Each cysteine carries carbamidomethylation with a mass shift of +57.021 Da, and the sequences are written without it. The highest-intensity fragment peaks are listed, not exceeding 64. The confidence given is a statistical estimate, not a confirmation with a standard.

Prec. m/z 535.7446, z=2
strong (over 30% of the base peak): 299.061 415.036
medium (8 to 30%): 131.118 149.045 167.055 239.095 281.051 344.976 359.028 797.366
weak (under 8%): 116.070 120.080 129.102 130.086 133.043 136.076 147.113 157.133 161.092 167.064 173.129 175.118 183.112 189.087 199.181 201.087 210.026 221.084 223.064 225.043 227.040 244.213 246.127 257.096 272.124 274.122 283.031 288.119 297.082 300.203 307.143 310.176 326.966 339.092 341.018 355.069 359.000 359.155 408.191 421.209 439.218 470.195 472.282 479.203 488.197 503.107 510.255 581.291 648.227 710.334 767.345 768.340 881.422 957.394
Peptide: LCSEAAEYK
Confidence in the match: confident
Other contenders: none
Mods: only the fixed ones | Formula: C45H71N11O17S | Calculated mass: 1069.4750 Da | Matched intensity: 18% | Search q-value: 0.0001 | Protein match: deoxyribose-phosphate aldolase (EHI_121800, C4M5C6) | Species: Entamoeba histolytica | Stretches of unproven order: none
Fragment matches: 797.366 [y7]; 310.176 [y2]; 129.102 [y1-H2O]; 957.394 [y8]; 147.113 [y1]; 581.291 [y5]; 274.122 [b2]; 136.076 [immonium Y]; 710.334 [y6]; 246.127 [a2]; 130.086 [y1-NH3]; 133.043 [immonium C(cam)]; 510.255 [y4]; 439.218 [y3]; 479.203 [y8²⁺]; 421.209 [y3-H2O]; 470.195 [y8-H2O²⁺]

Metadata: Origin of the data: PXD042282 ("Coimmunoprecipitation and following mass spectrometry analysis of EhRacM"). In terms of species, the sample is from Entamoeba histolytica HM-1:IMSS. Sample details: strain: HM-1:IMSS; material: trophozoites; genotype: HA-EhRacM overexpression; treatment: DSP crosslinking; medium: BIS medium; extract: anti-HA co-immunoprecipitation eluate. The digest was prepared with trypsin. Spectra from Orbitrap Fusion Lumos.